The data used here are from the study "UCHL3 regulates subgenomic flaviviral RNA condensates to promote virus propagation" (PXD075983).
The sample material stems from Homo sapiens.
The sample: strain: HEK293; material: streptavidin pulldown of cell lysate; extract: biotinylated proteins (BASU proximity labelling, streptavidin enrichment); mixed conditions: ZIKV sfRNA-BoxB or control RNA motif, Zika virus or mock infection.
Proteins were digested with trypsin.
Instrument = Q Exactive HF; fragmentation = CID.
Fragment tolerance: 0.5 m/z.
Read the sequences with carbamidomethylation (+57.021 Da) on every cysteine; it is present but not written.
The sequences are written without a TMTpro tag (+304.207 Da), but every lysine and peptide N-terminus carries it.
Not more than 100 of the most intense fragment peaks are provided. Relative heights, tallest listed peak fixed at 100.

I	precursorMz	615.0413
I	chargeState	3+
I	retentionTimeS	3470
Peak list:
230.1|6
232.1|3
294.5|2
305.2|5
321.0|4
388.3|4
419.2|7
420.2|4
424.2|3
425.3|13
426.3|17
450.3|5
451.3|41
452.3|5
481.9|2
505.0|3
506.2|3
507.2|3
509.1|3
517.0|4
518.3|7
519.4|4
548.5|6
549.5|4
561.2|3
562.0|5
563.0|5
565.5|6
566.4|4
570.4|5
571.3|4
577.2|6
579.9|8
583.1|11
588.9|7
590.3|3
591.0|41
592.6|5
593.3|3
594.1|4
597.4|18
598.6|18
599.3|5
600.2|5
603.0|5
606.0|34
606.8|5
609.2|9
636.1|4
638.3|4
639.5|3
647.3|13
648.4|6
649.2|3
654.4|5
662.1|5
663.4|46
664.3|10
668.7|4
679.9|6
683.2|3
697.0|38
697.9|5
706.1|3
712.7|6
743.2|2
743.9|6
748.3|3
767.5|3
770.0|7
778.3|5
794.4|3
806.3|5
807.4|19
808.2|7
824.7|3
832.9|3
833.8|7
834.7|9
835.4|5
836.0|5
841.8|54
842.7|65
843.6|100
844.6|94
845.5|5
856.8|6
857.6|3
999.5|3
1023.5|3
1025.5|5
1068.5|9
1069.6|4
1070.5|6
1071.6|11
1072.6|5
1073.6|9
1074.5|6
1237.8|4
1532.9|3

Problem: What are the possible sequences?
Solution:
- NVETKPDK [0.99]

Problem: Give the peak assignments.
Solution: 419.2 is b1, 451.3 is y1, 452.3 is y1 isotope, 518.3 is b2, 591.0 is b5++, 598.6 is y5++, 609.2 is p-H2O+++, 647.3 is b3, 648.4 is b3 isotope, 663.4 is y3, 664.3 is y3 isotope, 697.0 is b7++, 748.3 is b4

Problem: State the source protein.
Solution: Disks large-associated protein 5 (DLGAP5, Q15398), residues 251 to 258.